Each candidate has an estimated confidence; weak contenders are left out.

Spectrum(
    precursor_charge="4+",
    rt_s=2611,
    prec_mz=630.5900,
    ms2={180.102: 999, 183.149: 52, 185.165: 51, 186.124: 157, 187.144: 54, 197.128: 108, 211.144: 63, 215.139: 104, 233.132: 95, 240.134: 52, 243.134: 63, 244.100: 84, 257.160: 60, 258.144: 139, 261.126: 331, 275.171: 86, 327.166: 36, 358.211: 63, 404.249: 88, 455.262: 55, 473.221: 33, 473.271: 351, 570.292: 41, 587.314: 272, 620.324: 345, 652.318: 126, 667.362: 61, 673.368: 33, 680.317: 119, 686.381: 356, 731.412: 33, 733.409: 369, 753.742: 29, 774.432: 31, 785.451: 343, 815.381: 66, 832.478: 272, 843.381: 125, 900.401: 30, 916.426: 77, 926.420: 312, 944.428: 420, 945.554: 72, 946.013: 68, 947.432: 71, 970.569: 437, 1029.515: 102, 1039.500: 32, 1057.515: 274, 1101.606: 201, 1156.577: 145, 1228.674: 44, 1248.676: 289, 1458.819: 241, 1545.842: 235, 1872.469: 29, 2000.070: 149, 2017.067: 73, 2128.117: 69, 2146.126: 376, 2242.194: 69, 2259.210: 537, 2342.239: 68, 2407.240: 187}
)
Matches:
- LM[Oxidation]IEQNTKSPLFMGKVVNPTQK, 99%
Mods: oxidation on M2
Calculated monoisotopic mass: 2518.3288 Da
Bonds covered: 12 of 21
Organism: Homo sapiens
Neutral mass: 2518.331 Da
Peak assignments:
y3-17(2+): 180.102
y20: 2259.210
y9: 970.569
y19: 2146.126
y6: 686.381
y4: 473.271
y7: 785.451
b2: 261.126
y11: 1248.676
y5: 587.314
y13: 1458.819
y14: 1545.842
y10: 1101.606
int. GK: 186.124
y18-17: 2000.070
y2-17: 258.144
b2-64: 197.128
int. IE-28: 215.139
a2: 233.132
y2: 275.171
y20-17: 2242.194
y19-18: 2128.117
y21-64: 2342.239
y3-18: 358.211
int. PL: 211.144
int. IE: 243.134
y2-18: 257.160
y4-18: 455.262
int. PL-28: 183.149
y5-17: 570.292
int. PTQ: 327.166
y20(3+): 753.742

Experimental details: The sample was taken from Homo sapiens. Tumor homogenized in CHAPS lysis buffer; MHC class I peptides immunoprecipitated with W6/32 antibody beads, dried; nano-LC C18 56-min gradient on Q Exactive HF, data-dependent top-20 MS/MS. Recorded for this sample: material: ovarian tumor tissue; clinical group: high-grade serous ovarian carcinoma; extract: MHC class I immunoprecipitated peptides (W6/32). The workflow contained no protease digestion step. The mass spectrometer used for acquisition was Q Exactive HF.